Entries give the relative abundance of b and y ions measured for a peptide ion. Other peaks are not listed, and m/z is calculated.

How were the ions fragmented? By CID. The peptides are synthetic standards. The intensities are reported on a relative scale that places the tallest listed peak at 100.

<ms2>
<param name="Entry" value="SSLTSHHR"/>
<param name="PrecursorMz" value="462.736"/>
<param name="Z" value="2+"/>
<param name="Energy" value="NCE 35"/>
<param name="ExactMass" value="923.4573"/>
<mz_values>175.071 175.119 288.155 307.151 312.178 319.162 375.680 375.704 389.203 419.220 449.237 476.235 536.269 613.294 637.316 750.353 750.401 837.433</mz_values>
<intensity_values>51 51 11 4 65 27 97 97 24 44 46 4 77 22 100 62 62 5</intensity_values>
<assignment>"b2" "y1" "b3" "b6++" "y2" "y5++" "b7++" "y6++" "b4" "y7++" "y3" "b5" "y4" "b6" "y5" "b7" "y6" "y7"</assignment>
</ms2>

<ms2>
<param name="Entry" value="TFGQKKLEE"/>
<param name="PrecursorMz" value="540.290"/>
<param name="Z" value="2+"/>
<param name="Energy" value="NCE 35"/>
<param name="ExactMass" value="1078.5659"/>
<mz_values>249.123 277.103 306.145 345.700 387.721 390.187 402.242 416.232 434.203 466.764 489.766 518.282 562.298 646.377 690.393 774.436 803.477 831.457 932.520 978.525</mz_values>
<intensity_values>28 4 5 1 2 4 5 100 7 55 50 58 4 27 14 6 22 88 8 1</intensity_values>
<assignment>"b2" "y2" "b3" "b6++" "y6++" "y3" "b7++" "y7++" "b4" "b8++" "y8++" "y4" "b5" "y5" "b6" "y6" "b7" "y7" "b8" "y8"</assignment>
</ms2>

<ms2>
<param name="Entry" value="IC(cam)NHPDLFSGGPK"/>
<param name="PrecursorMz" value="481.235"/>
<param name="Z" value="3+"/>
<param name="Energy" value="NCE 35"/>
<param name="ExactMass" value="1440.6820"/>
<mz_values>147.113 223.124 244.166 263.116 274.122 296.658 301.187 353.200 358.208 369.155 388.165 410.714 425.697 445.241 459.240 499.232 525.224 527.769 542.748 584.791 592.309 599.769 622.277 648.296 664.806 705.393 737.304 820.420 850.388 917.473 997.456 1054.532 1084.488 1141.510 1198.531</mz_values>
<intensity_values>1 1 1 1 5 1 1 1 2 5 1 1 1 5 39 1 15 3 1 29 6 1 1 1 100 6 2 2 1 7 1 1 1 1 1</intensity_values>
<assignment>"y1" "y5++" "y2" "b4++" "b2" "y6++" "y3" "y7++" "y4" "b6++" "b3" "y8++" "b7++" "y5" "y9++" "b8++" "b4" "y10++" "b9++" "y11++" "y6" "b11++" "b5" "b12++" "y12++" "y7" "b6" "y8" "b7" "y9" "b8" "y10" "b9" "b10" "b11"</assignment>
</ms2>

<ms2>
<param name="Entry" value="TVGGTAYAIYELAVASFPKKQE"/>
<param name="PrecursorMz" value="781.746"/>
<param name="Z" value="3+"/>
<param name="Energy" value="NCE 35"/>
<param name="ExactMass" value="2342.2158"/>
<mz_values>258.145 276.119 315.166 315.184 388.719 404.214 416.214 432.235 487.251 517.287 532.309 552.806 609.348 629.362 650.314 673.869 721.352 755.401 811.943 834.436 847.462 863.462 928.993 934.499 964.512 970.512 997.499 1015.036 1033.568 1034.559 1043.546 1072.057 1098.589 1104.605 1121.591 1126.542 1217.689 1239.626 1310.663 1346.731 1480.768 1509.795 1567.800 1693.916</mz_values>
<intensity_values>1 1 1 1 1 1 1 1 1 1 1 1 1 1 1 1 1 2 6 1 15 1 32 1 25 1 1 10 1 2 11 100 1 1 1 1 1 1 1 1 1 1 1 1</intensity_values>
<assignment>"b3" "y2" "b4" "y5++" "y6++" "y3" "b5" "y7++" "b6" "y9++" "y4" "y10++" "y11++" "y5" "b7" "y12++" "b8" "y13++" "y14++" "b9" "y15++" "y7" "y16++" "y8" "y17++" "b19++" "b10" "y18++" "y9" "b20++" "y19++" "y20++" "b21++" "y10" "y21++" "b11" "y11" "b12" "b13" "y12" "b15" "y13" "b16" "y15"</assignment>
</ms2>